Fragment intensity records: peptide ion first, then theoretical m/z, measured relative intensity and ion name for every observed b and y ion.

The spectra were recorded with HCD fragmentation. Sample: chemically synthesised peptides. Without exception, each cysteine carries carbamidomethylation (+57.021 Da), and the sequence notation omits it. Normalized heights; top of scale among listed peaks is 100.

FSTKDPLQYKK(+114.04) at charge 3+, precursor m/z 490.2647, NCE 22
235.108 23 b2
276.661 2 y3²⁺
290.142 1 b5²⁺
338.669 11 b6²⁺
340.690 9 y4²⁺
389.251 8 y2
395.211 10 b7²⁺
445.758 13 y6²⁺
459.240 20 b8²⁺
464.250 2 b4
552.314 54 y3
567.319 8 y8²⁺
579.277 16 b5
617.843 96 y9²⁺
661.359 100 y10²⁺
676.330 26 b6
680.373 58 y4
789.414 21 b7
890.509 6 y6
917.473 3 b8
1005.536 3 y7

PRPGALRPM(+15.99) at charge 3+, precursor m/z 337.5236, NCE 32
127.584 3 b2²⁺
166.053 23 y1
204.621 9 b4²⁺
240.140 4 b5²⁺
254.161 100 b2
263.106 38 y2
296.682 1 b6²⁺
374.732 16 b7²⁺
379.205 3 y7²⁺
408.235 50 b4
419.207 29 y3
457.255 14 y8²⁺
479.272 36 b5
532.291 26 y4
592.357 11 b6
603.328 9 y5
660.350 28 y6
757.403 3 y7

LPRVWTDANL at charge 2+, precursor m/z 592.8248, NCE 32
132.102 15 y1
246.145 19 y2
317.182 2 y3
326.700 2 b5²⁺
367.245 8 b3
377.224 3 b6²⁺
434.737 20 b7²⁺
466.314 7 b4
470.256 5 b8²⁺
527.277 4 b9²⁺
533.257 1 y5
652.393 21 b5
753.441 13 b6
868.468 100 b7
939.505 62 b8
974.505 2 y8
1053.548 34 b9
1071.558 6 y9

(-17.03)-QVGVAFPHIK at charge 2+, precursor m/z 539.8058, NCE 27
147.113 16 y1
211.108 3 b2
260.197 8 y2
268.129 3 b3
321.192 1 y5²⁺
356.711 4 y6²⁺
367.198 58 b4
397.256 13 y3
406.245 3 y7²⁺
434.756 12 y8²⁺
438.235 48 b5
494.309 71 y4
585.303 5 b6
641.377 46 y5
712.414 100 y6
811.482 1 y7
819.415 4 b8
868.504 4 y8
932.499 7 b9

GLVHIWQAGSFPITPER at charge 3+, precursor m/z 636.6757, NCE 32
171.113 1 b2
175.119 7 y1
356.703 32 y6²⁺
401.214 14 y3
407.240 10 b4
417.735 4 b7²⁺
430.237 3 y7²⁺
453.253 2 b8²⁺
481.764 2 b9²⁺
502.262 33 y4
520.324 17 b5
525.280 2 b10²⁺
615.346 19 y5
706.404 8 b6
712.399 100 y6
834.462 10 b7
859.467 5 y7
905.499 6 b8
946.499 3 y8
962.521 5 b9
1003.521 4 y9
1049.553 7 b10
1074.558 2 y10
1196.621 2 b11

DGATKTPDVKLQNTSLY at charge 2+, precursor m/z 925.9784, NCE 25
345.140 36 b4
473.235 36 b5
574.283 100 b6
735.383 18 b14²⁺
753.912 18 y13²⁺
778.899 36 b15²⁺
786.363 27 b8
804.436 18 y14²⁺
835.441 100 b16²⁺
868.465 36 y16²⁺
885.431 27 b9
966.525 18 y8
1013.526 9 b10
1065.594 27 y9
1277.674 55 y11
1378.721 18 y12

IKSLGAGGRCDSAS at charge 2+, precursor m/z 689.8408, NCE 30
242.186 32 b2
329.218 17 b3
442.302 5 b4
499.324 3 b5
558.285 10 b11²⁺
570.361 4 b6
601.801 4 b12²⁺
627.382 2 b7
633.299 42 y13²⁺
637.320 17 b13²⁺
684.404 2 b8
752.299 4 y7
809.321 21 y8
880.358 16 y9
937.379 58 y10
1050.463 24 y11
1137.495 100 y12

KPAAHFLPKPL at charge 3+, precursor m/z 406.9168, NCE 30
132.102 1 y1
226.155 43 b2
227.655 2 y4²⁺
229.155 100 y2
253.148 8 b5²⁺
326.682 8 b6²⁺
357.250 4 y3
368.229 4 b4
383.224 4 b7²⁺
426.261 5 y7²⁺
431.750 4 b8²⁺
454.302 20 y4
461.779 3 y8²⁺
495.798 1 b9²⁺
497.298 4 y9²⁺
505.288 18 b5
545.824 36 y10²⁺
567.386 7 y5
652.357 5 b6
714.455 5 y6
765.441 6 b7
851.514 1 y7
862.493 8 b8

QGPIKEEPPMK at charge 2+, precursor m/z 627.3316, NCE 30
147.113 24 y1
186.087 6 b2
278.153 6 y2
283.140 4 b3
375.206 20 y3
396.224 6 b4
429.723 10 y7²⁺
440.232 4 b8²⁺
472.259 100 y4
488.759 2 b9²⁺
534.792 39 y9²⁺
554.279 4 b10²⁺
563.302 22 y10²⁺
601.301 12 y5
730.344 27 y6
782.404 14 b7
858.439 29 y7
879.457 2 b8
971.523 4 y8
1068.576 16 y9
1107.550 6 b10
1125.597 2 y10

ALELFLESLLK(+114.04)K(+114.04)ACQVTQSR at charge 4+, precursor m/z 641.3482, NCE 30
175.119 5 y1
185.128 90 b2
262.151 12 y2
314.171 42 b3
390.210 42 y3
427.255 10 b4
439.711 6 y7²⁺
475.230 6 y8²⁺
491.257 66 y4
590.326 32 y5
596.299 32 y9²⁺
663.690 13 y15³⁺
687.408 6 b6
712.713 42 y16³⁺
717.368 73 y10²⁺
718.384 47 y6
750.407 19 y17³⁺
773.910 62 y11²⁺
793.421 9 y18³⁺
830.452 23 y12²⁺
873.968 95 y13²⁺
878.415 32 y7
938.489 100 y14²⁺
949.452 24 y8
995.031 80 y15²⁺
1068.565 42 y16²⁺
1191.590 11 y9

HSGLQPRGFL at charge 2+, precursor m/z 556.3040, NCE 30
225.098 72 b2
282.120 6 b3
388.712 4 b7²⁺
395.204 13 b4
490.757 15 b9²⁺
523.262 17 b5
589.346 30 y5
717.404 17 y6
830.488 9 y7
887.510 83 y8
974.542 100 y9